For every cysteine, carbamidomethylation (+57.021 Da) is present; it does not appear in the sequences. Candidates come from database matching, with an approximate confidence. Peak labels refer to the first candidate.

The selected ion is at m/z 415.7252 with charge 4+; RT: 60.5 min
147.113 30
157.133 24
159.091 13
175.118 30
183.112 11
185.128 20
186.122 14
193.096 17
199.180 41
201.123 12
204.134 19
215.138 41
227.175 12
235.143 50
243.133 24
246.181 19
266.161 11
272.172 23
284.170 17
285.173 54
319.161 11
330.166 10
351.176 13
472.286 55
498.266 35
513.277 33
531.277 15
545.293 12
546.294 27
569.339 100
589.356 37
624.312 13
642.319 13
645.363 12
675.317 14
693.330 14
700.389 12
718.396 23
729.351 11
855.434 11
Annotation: 147.113 y1+ +K | 284.170 y2+ +H | 513.277 y5+ +GAT | 642.319 y6+ +E | 855.434 y8+ +NV | 227.175 b2+ +IL | 266.161 y2-H2O+ | 624.312 y6-H2O+ | 199.180 a2+ | 351.176 int(VNH)
Top hit: ILEVNHVNVEGATHK
Match confidence: 99%
Monoisotopic mass: 1658.8740 Da; Mass error: -1.4 ppm; Share of listed intensity explained: 20%; Bonds covered: 6 of 14; Protein: Sorting nexin-27 (SNX27, Q96L92); Species: Homo sapiens; Measured neutral mass: 1658.872 Da; Residues whose order the peaks leave open: E3-V7, N8-V9, G11-T13

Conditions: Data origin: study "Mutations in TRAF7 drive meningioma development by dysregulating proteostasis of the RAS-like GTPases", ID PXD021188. Organism(s): Homo sapiens. The sample: material: primary meningeal cells; extract: tryptic digest, total proteome. The digesting enzyme was trypsin. Data acquired on Q Exactive HF.